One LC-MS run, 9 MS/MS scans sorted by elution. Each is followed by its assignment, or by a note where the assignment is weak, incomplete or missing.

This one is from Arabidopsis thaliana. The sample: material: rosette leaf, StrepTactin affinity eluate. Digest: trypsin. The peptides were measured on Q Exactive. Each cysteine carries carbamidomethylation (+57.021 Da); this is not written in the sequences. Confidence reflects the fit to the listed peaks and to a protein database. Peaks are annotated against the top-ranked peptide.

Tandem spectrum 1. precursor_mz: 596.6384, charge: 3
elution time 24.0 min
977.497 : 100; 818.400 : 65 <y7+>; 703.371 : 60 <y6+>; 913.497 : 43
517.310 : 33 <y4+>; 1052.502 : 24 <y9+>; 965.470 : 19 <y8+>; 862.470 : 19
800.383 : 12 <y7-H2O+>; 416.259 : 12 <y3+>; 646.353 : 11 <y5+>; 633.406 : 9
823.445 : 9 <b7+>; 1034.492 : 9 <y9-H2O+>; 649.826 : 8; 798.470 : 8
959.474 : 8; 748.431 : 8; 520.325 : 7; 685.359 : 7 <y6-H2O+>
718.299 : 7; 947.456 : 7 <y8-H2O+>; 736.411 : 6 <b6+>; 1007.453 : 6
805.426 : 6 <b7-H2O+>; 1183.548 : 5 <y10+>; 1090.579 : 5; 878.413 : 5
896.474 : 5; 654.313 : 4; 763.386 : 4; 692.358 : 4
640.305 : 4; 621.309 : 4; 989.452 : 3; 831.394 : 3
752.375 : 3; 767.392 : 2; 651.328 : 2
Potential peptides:
1) LKTYVMSFDGETLQR	0.99
Observed mass: 1786.893 Da

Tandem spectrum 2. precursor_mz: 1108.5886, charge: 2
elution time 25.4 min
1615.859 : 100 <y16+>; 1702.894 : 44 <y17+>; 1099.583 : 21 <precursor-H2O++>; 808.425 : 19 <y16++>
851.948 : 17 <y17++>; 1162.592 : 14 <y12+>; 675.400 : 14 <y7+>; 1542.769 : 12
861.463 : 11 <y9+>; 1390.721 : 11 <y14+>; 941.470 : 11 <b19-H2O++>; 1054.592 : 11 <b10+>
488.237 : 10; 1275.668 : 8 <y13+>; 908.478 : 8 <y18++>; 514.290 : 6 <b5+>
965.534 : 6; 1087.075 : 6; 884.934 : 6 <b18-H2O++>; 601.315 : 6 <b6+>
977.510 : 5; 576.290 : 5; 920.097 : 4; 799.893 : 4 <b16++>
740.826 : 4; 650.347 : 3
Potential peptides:
1) TGEILSPKDISVDADGTSLAVK	0.90
Observed mass: 2215.163 Da

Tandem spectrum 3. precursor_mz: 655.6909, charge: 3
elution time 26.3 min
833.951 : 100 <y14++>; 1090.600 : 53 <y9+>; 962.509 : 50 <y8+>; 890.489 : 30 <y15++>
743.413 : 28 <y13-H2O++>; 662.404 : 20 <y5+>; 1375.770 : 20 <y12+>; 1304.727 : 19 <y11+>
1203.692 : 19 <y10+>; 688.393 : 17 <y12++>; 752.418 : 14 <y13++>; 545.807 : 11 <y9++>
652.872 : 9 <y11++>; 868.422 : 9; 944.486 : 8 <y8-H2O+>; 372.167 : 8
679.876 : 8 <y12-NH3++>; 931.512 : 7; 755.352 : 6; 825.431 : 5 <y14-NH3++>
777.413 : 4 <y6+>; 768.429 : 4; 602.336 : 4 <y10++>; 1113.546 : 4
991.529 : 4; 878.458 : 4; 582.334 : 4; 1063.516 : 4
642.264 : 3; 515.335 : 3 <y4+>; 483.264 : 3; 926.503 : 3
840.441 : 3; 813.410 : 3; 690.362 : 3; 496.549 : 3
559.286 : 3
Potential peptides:
1) NALYQATIKQGDFLLNR	0.99
Observed mass: 1964.051 Da

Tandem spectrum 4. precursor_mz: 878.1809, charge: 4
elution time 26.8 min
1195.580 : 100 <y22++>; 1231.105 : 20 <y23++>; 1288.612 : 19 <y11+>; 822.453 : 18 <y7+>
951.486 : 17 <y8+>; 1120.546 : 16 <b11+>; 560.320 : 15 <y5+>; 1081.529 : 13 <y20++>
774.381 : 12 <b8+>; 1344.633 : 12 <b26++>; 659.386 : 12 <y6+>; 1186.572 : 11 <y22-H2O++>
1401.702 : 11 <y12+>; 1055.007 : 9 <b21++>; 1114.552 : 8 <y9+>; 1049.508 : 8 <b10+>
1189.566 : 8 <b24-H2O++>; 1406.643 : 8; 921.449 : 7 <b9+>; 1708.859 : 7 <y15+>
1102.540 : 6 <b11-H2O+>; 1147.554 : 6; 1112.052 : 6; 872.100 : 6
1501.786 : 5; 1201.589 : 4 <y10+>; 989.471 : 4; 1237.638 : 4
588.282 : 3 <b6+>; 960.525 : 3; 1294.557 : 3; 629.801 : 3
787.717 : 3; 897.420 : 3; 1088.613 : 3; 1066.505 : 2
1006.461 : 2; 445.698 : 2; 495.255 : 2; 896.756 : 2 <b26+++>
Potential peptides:
1) GKGMVDSVFQAPMGTGTHHAVLSSYEYVSQGLR	0.90
Observed mass: 3508.694 Da

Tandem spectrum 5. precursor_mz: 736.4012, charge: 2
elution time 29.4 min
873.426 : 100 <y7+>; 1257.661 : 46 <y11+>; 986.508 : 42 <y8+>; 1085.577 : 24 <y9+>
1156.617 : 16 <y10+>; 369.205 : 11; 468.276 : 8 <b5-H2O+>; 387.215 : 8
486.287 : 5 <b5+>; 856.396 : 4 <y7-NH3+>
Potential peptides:
1) TITAVIPYFGYAR	0.90
Observed mass: 1470.788 Da

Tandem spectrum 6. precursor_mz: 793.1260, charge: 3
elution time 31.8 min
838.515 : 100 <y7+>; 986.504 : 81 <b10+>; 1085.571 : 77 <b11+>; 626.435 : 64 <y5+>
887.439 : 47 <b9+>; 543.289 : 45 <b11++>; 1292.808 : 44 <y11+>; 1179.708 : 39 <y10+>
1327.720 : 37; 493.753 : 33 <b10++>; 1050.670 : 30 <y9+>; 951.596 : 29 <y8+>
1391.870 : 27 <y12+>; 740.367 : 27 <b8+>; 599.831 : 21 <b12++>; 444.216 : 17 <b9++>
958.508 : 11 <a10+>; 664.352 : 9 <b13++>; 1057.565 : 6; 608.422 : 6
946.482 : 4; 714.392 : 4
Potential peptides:
1) RGGSPGDLFVVIEVIPDPILKR	0.90
Observed mass: 2376.356 Da

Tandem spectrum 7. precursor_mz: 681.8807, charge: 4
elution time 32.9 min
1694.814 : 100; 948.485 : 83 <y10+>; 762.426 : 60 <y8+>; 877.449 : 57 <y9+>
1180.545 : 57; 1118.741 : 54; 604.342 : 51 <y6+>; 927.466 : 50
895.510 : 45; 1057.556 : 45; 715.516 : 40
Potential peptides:
1) LTAFELVHEKIPATLIADSAAAALMK	0.60
Observed mass: 2723.494 Da

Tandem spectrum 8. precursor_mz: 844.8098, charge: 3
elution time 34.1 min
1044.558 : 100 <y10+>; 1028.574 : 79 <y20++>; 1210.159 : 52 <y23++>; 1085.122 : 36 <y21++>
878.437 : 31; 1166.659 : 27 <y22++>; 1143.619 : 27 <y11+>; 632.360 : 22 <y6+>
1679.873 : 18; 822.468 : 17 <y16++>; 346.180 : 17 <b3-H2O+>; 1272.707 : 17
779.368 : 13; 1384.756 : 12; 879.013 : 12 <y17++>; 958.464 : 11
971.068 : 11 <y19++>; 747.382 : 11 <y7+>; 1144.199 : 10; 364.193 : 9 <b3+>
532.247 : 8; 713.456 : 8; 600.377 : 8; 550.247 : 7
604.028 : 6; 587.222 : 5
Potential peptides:
1) ISYIDAILGTTLKVPTVDGTVDLK	0.90
Observed mass: 2531.408 Da

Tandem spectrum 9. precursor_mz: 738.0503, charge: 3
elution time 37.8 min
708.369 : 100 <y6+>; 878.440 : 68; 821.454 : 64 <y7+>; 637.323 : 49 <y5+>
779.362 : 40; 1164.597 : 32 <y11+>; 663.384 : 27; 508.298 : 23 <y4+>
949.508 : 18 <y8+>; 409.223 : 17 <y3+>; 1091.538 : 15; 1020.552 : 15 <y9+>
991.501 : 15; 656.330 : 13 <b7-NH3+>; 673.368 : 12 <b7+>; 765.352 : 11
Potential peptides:
1) GIFAGNIFDLGSAQLAEVFSR	0.90
Observed mass: 2211.129 Da